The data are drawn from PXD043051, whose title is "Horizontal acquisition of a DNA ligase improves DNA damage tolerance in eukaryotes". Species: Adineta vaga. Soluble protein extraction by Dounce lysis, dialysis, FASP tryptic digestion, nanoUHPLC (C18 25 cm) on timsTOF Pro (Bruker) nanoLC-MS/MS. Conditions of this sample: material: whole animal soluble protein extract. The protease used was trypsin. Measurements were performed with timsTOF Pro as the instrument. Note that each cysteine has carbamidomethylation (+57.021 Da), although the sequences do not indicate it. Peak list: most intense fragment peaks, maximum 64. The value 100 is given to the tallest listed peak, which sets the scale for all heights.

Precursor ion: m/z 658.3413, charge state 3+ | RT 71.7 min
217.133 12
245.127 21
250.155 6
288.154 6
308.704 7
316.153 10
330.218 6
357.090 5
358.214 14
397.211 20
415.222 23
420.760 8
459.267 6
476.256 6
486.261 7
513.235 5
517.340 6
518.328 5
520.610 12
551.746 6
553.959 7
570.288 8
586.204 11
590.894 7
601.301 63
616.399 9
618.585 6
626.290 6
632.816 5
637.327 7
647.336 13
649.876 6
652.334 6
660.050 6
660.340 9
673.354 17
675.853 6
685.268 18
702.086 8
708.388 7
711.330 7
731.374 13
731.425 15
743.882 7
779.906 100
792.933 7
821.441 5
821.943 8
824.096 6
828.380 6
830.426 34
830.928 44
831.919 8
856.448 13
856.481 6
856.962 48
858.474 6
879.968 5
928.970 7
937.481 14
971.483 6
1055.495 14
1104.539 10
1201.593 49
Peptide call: VDVTPFLPS[+27.9949]EEDVLEKK (prob. 85%); or anything else (prob. 15%)
Chemical formula: C89H141N19O31 | Explained intensity: 60% | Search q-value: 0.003
Ion assignments: PF-CO internal (217.13) | PF internal (245.13) | y5++ (308.70) | DVT internal (316.15) | PFL internal (358.21) | b4-H2O (397.21) | b4 (415.22) | y8-H2O++ (486.26) | y4 (517.34) | PFLPS[+27.9949] internal (570.29) | y10++ (601.30) | y5 (616.40) | p-H2O+++ (652.33) | PS[+27.9949]EEDV internal (685.27) | y12++ (731.37) | y6 (731.43) | y13++ (779.91) | y14++ (830.43) | y14++ 13C (830.93) | y15++ (879.97) | y16-NH3++ (928.97) | y16++ (937.48) | y9 (1104.54) | y10 (1201.59)